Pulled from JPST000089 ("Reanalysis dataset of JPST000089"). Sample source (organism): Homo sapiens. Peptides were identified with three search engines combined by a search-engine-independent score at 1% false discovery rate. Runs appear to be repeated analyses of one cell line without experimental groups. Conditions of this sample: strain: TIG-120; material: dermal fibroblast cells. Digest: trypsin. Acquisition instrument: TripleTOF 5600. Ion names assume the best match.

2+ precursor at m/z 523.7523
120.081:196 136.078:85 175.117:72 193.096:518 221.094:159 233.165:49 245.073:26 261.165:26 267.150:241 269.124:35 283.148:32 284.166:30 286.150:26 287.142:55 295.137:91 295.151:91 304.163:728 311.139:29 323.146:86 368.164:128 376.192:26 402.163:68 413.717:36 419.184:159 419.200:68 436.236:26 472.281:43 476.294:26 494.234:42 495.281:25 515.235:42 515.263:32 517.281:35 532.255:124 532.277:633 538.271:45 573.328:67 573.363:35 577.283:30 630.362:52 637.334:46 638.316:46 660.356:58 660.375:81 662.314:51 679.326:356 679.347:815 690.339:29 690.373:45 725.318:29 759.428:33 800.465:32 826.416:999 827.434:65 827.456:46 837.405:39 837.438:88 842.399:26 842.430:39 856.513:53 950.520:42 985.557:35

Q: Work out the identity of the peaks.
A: 175.117 y1 +R; 304.163 y2 +E; 532.277 y4 +LD; 679.347 y5 +F; 826.416 y6 +F; 413.717 y6^2; 221.094 b2 +GY; 368.164 b3 +F; 515.235 b4 +F; 286.150 y2-H2O; 287.142 y2-NH3; 402.163 y3-NH3; 662.314 y5-NH3; 193.096 a2; 283.148 internal YF-CO; 311.139 internal YF; 376.192 internal FLD; 120.081 imm. F; 136.078 imm. Y

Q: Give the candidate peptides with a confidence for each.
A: {"GYFFLDER": "99%"}

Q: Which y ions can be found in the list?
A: y1, y2, y4, y5 and y6.

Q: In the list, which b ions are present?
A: b2, b3 and b4.

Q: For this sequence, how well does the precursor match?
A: Since the calculated m/z is 523.7507, the error works out to +3.0 ppm.